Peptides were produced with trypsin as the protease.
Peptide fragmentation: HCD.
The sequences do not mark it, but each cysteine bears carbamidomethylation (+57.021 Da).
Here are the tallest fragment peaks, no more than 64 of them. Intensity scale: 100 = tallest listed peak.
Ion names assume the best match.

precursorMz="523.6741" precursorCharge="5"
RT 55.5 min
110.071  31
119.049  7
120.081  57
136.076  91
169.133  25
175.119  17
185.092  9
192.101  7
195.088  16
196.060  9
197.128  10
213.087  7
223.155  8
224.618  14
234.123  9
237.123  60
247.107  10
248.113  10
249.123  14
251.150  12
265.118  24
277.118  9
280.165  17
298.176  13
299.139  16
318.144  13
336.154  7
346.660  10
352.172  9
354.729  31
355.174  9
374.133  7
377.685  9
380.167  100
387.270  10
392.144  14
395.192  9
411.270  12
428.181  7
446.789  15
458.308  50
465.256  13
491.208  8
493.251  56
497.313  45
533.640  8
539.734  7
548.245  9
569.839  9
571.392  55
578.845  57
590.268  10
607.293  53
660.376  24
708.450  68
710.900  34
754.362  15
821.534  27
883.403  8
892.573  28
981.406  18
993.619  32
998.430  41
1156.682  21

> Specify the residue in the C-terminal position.
Arginine, i.e. R.

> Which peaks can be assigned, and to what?
175.119 y(1); 387.270 y(3); 458.308 y(4); 571.392 y(5); 708.450 y(6); 354.729 y(6)²⁺; 821.534 y(7); 411.270 y(7)²⁺; 892.573 y(8); 446.789 y(8)²⁺; 993.619 y(9); 497.313 y(9)²⁺; 1156.682 y(10); 578.845 y(10)²⁺; 660.376 y(11)²⁺; 710.900 y(12)²⁺; 195.088 b(2); 380.167 b(4); 493.251 b(5); 607.293 b(6); 754.362 b(7); 377.685 b(7)²⁺; 883.403 b(8); 998.430 b(9); 548.245 b(10)²⁺; 569.839 y(10)-H2O²⁺; 248.113 b(3)-H2O; 590.268 b(6)-NH3; 981.406 b(9)-NH3; 491.208 b(9)-NH3²⁺; 539.734 b(10)-NH3²⁺; 352.172 a(4); 465.256 a(5); 169.133 int. PV-CO; 185.092 int. DP-CO; 197.128 int. PV; 213.087 int. DP; 223.155 int. LH-CO; 237.123 int. TY-CO; 247.107 int. TY-H2O; 249.123 int. FE-CO; 251.150 int. LH; 265.118 int. TY; 277.118 int. FE; 280.165 int. PVT-H2O; 298.176 int. PVT; 318.144 int. YTA-H2O; 336.154 int. YTA; 374.133 int. FED-H2O; 392.144 int. FED; 428.181 int. TYY; 110.071 H immonium; 120.081 F immonium; 136.076 Y immonium

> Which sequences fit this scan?
HGANLNFEDPVTYYTALHIAVLR 0.99

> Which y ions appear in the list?
y1, y3, y4, y5, y6, y7, y8, y9, y10, y11 and y12.

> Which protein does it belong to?
Ankyrin repeat and SOCS box protein 6 (ASB6, Q9NWX5), residues 91 to 113.

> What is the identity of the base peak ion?
At m/z 380.167 the ion is b(4), which denotes the first 4 residues (HGAN), charge 1+.

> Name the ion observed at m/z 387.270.
The peak at m/z 387.270 is the ion y(3), which here means the last 3 residues (VLR), charge 1+.